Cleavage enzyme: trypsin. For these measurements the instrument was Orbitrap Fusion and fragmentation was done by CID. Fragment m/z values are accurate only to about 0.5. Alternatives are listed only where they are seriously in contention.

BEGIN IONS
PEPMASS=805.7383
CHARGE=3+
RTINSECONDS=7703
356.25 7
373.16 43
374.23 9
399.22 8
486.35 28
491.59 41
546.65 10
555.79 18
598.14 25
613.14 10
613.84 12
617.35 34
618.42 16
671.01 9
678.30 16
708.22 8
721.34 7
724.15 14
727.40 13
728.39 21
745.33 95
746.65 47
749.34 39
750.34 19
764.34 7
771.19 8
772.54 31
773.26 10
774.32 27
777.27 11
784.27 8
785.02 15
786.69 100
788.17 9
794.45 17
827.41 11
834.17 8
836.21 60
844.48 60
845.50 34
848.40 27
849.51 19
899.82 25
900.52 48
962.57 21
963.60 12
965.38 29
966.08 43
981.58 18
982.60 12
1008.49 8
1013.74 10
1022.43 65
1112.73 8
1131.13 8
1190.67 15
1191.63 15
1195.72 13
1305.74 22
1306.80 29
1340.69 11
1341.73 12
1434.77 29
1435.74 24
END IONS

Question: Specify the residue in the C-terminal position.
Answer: Arginine [R].

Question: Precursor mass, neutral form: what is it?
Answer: It is 2414.193 Da, since (m/z − 1.00728) × 3 gives that value.

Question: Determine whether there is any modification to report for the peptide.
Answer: Yes - a TMT 6/10/11-plex tag on the N-terminus.

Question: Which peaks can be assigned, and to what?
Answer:
786.69,b11(2+)
745.33,y6
1022.43,b15(2+)
844.48,y7
836.21,b12(2+)
373.16,y3
491.59,y8(2+)
749.34,b4
845.50,y7 13C
617.35,y5
965.38,b14(2+)
1434.77,b10
486.35,y4
848.40,b5
899.82,b13(2+)
1435.74,b10 13C
1305.74,b9
962.57,b6 or y16(2+)
728.39,y6-NH3
750.34,b4 13C
981.58,y8
555.79,y9(2+)
678.30,b3
618.42,y5 13C
1190.67,b8
727.40,y12(2+) or y6-H2O
982.60,y8 13C
1340.69,y11
613.14,y10(2+)
374.23,y3 13C
671.01,y11(2+)
834.17,y14(2+)
784.27,y13(2+)
356.25,y3-NH3
721.34,a4

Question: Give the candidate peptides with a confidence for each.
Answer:
1. [+229.1629]-DFWAVNLDDEHVQMLPTR - 99%

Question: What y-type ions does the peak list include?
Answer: y3, y4, y5, y6, y7, y8, y9, y10, y11, y13 and y14.